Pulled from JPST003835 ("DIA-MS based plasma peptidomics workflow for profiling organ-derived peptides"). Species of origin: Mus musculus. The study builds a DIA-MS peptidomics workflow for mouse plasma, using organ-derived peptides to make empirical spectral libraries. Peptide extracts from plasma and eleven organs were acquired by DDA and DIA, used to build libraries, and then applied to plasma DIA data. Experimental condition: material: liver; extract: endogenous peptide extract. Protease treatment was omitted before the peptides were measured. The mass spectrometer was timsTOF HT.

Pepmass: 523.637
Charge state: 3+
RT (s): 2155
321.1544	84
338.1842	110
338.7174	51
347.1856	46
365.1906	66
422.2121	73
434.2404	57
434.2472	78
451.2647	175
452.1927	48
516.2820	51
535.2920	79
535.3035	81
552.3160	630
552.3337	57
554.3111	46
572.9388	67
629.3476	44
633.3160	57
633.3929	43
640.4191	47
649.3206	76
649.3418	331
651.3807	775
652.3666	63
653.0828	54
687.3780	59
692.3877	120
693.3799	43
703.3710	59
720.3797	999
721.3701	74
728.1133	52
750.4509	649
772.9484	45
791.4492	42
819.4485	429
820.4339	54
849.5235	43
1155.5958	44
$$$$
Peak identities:
338.1842 → y2
451.2647 → y3
552.3160 → y4
651.3807 → y5
750.4509 → y6
849.5235 → y7
365.1906 → b3
422.2121 → b4
535.3035 → b5
649.3418 → b7
720.3797 → b8
819.4485 → b9
321.1544 → y2-NH3
434.2404 → y3-NH3
535.2920 → y4-NH3
347.1856 → b3-H2O
692.3877 → a8
791.4492 → a9
Best hit: HNLGLGGAVVVTLYR
Confidence: 99%
Alternatives: n/a
Chemical formula: C71H117N21O19
Theoretical neutral mass: 1567.8835 Da
Protein: Sterol carrier protein 2 (Scp2, P32020)
Neutral mass: 1567.889 Da